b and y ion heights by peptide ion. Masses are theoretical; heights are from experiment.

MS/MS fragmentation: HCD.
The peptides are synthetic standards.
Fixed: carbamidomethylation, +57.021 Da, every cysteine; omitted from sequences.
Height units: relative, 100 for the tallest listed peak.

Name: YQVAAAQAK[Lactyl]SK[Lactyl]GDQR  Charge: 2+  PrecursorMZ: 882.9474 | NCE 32
(175.119,7) y1,
(292.129,100) b2,
(303.178,41) y2,
(391.198,33) b3,
(418.204,5) y3,
(462.235,6) b4,
(475.226,20) y4,
(533.272,7) b5,
(581.297,1) y9^2,
(604.309,3) b6,
(616.815,2) y10^2,
(652.334,1) y11^2,
(675.342,9) y5,
(732.367,5) b7,
(762.374,24) y6,
(803.405,4) b8,
(962.490,20) y7,
(1003.521,1) b9,
(1033.527,30) y8,
(1090.553,2) b10,
(1161.586,18) y9,
(1232.623,31) y10,
(1290.669,1) b11,
(1303.660,22) y11,
(1347.690,1) b12,
(1374.697,28) y12,
(1473.766,14) y13

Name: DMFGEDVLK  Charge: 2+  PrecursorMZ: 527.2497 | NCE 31
(147.113,23) y1,
(247.075,46) b2,
(260.197,27) y2,
(302.171,1) y5^2,
(359.265,12) y3,
(394.143,1) b3,
(404.216,11) y7^2,
(474.292,9) y4,
(603.335,8) y5,
(660.356,78) y6,
(807.425,100) y7,
(938.465,2) y8

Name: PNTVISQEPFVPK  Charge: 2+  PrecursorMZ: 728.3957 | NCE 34
(147.113,28) y1,
(212.103,61) b2,
(244.166,100) y2,
(313.151,68) b3,
(343.234,11) y3,
(412.219,32) b4,
(490.302,3) y4,
(525.303,13) b5,
(587.355,39) y5,
(612.335,4) b6,
(716.398,6) y6,
(740.394,2) b7,
(844.456,5) y7,
(869.436,13) b8,
(931.488,39) y8,
(1044.572,42) y9,
(1113.557,6) b10,
(1143.641,12) y10,
(1244.688,14) y11,
(1358.731,5) y12

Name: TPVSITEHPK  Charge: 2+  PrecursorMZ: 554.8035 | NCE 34
(147.113,16) y1,
(199.108,28) b2,
(244.166,31) y2,
(298.176,15) b3,
(306.161,1) y5^2,
(362.703,1) y6^2,
(381.224,11) y3,
(385.208,8) b4,
(406.219,1) y7^2,
(433.224,1) b8^2,
(455.753,2) y8^2,
(498.292,1) b5,
(504.280,26) y9^2,
(510.267,4) y4,
(599.340,1) b6,
(611.315,27) y5,
(724.399,20) y6,
(728.383,3) b7,
(811.431,100) y7,
(865.441,3) b8,
(910.499,44) y8,
(1007.552,6) y9

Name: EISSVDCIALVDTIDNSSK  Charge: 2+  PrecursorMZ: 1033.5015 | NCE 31
(147.113,56) y1,
(234.145,30) y2,
(243.134,89) b2,
(321.177,14) y3,
(330.166,28) b3,
(417.198,66) b4,
(435.220,51) y4,
(550.247,51) y5,
(764.378,30) y7,
(775.872,13) y14^2,
(879.405,100) y8,
(912.438,13) y17^2,
(975.445,31) b9,
(978.474,83) y9,
(1091.558,57) y10,
(1162.595,89) y11,
(1187.598,7) b11,
(1275.679,11) y12,
(1302.625,7) b12,
(1435.710,14) y13,
(1516.756,2) b14,
(1550.737,30) y14,
(1649.805,28) y15,
(1823.869,8) y17,
(1919.890,4) b18

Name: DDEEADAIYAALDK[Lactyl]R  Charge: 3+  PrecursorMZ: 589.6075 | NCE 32
(175.119,100) y1,
(231.061,19) b2,
(360.104,16) b3,
(375.235,79) y2,
(454.745,3) y7^2,
(489.146,15) b4,
(490.262,56) y3,
(511.287,1) y8^2,
(560.183,2) b5,
(603.346,52) y4,
(674.383,80) y5,
(675.210,24) b6,
(704.359,13) y12^2,
(745.420,63) y6,
(746.247,30) b7,
(826.394,6) y14^2,
(859.332,32) b8,
(908.484,71) y7,
(1022.395,6) b9,
(1092.605,2) y9,
(1207.632,1) y10

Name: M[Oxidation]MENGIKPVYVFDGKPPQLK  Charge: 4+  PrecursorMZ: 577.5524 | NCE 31
(147.113,33) y1,
(260.197,9) y2,
(279.083,7) b2,
(291.684,12) y5^2,
(355.732,2) y6^2,
(384.242,11) y7^2,
(408.126,3) b3,
(441.756,7) y8^2,
(459.215,1) b8^2,
(485.308,12) y4,
(496.613,9) y13^3,
(508.749,1) b9^2,
(515.290,20) y9^2,
(522.169,1) b4,
(539.312,5) y14^3,
(564.824,4) y10^2,
(579.190,3) b5,
(582.361,100) y5,
(590.280,3) b10^2,
(634.028,2) y17^3,
(646.356,15) y11^2,
(683.338,1) b18^3,
(692.274,7) b6,
(695.890,1) y12^2,
(710.456,2) y6,
(720.722,3) y19^3,
(744.417,19) y13^2,
(767.477,14) y7,
(770.862,1) b13^2,
(808.464,3) y14^2,
(820.369,1) b7,
(882.504,16) y8,
(1029.573,12) y9,
(1128.641,4) y10,
(1179.554,2) b10,
(1291.704,1) y11,
(1487.826,1) y13